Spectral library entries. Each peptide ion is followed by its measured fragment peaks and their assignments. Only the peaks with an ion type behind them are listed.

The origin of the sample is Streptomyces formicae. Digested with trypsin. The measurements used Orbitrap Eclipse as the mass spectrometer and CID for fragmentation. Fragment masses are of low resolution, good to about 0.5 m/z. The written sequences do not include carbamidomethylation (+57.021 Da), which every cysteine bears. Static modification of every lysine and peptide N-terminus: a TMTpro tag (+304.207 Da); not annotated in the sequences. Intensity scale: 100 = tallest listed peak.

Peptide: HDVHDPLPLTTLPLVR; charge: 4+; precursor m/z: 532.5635
466.29|6.5 y4-H2O
484.35|100.0 y4
485.36|21.9 y4 isotope
557.28|3.8 b2
559.81|16.9 b7^2
597.40|5.7 y5
664.91|12.9 b9^2
698.46|6.2 y6
715.36|4.9 b10^2
756.89|30.6 b11-H2O^2
765.84|15.0 b11^2
799.47|4.1 y7
822.42|5.5 b12^2
Confidence: 98%

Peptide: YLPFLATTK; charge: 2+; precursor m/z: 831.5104
440.30|6.1 a1
451.35|11.4 y1
468.30|42.5 b1
552.35|10.0 y2
581.41|64.6 b2
582.34|5.1 b2 isotope
653.48|16.9 y3
724.48|20.8 y4
819.58|5.8 y5-H2O
822.53|17.0 prec-H2O^2
837.51|5.3 y5
938.60|14.7 b5
1009.58|16.8 b6
1081.67|100.0 y7
1082.73|10.7 y7 isotope
1110.64|8.6 b7
1193.74|6.6 b8-H2O
1194.76|25.7 y8
Confidence: 99%